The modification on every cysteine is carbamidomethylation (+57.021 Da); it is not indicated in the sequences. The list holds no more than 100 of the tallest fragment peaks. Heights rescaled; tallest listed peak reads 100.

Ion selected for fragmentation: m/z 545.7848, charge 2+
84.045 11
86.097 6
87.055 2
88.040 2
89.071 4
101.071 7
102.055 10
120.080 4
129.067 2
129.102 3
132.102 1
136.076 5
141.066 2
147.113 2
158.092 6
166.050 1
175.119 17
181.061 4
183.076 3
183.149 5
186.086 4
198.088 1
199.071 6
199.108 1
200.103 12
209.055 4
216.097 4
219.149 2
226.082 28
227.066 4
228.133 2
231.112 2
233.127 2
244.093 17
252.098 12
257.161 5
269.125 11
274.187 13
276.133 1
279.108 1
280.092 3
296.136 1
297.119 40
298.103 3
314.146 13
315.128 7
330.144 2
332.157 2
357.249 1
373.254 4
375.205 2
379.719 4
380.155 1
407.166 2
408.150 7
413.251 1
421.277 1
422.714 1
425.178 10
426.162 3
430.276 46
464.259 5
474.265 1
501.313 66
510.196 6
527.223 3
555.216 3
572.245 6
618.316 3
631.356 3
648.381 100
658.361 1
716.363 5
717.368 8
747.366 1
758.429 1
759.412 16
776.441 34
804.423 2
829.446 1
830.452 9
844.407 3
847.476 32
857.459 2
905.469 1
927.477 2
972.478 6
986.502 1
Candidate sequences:
#1 ENAQFAGVVR, 99%
Modified residues: none
Molecular formula: C47H75N15O15
Calculated monoisotopic mass: 1089.5567 Da
Error: -1.5 ppm
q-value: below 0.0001
Protein match: PX domain-containing protein (SMACR_00076, A0A8S8ZIT5)
Position in protein: 393-402
Protein's organism: Sordaria macrospora
Precursor neutral mass: 1089.555 Da
Assigned peaks:
175.119 → y1
274.187 → y2
373.254 → y3
430.276 → y4
501.313 → y5
648.381 → y6
776.441 → y7
847.476 → y8
244.093 → b2
315.128 → b3
158.092 → y1-NH3
257.161 → y2-NH3
413.251 → y4-NH3
631.356 → y6-NH3
759.412 → y7-NH3
830.452 → y8-NH3
226.082 → b2-H2O
227.066 → b2-NH3
297.119 → b3-H2O
298.103 → b3-NH3
425.178 → b4-H2O
426.162 → b4-NH3
572.245 → b5-H2O
102.055 → a1
216.097 → a2
129.067 → AG internal
186.086 → NA internal
200.103 → AQ internal
228.133 → AGV internal
276.133 → QF internal
314.146 → NAQ internal
375.205 → FAGV internal
84.045 → imm. E-H2O
87.055 → imm. N
101.071 → imm. Q
120.080 → imm. F

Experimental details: Sample origin: Sordaria macrospora. Sample details: strain: R19027 (wild type); genotype: wild type; genome: PRJNA391581; material: mycelium; time: 7 days; medium: BMM liquid medium; method: trypsin digestion, pH 8. Digestion was done with trypsin.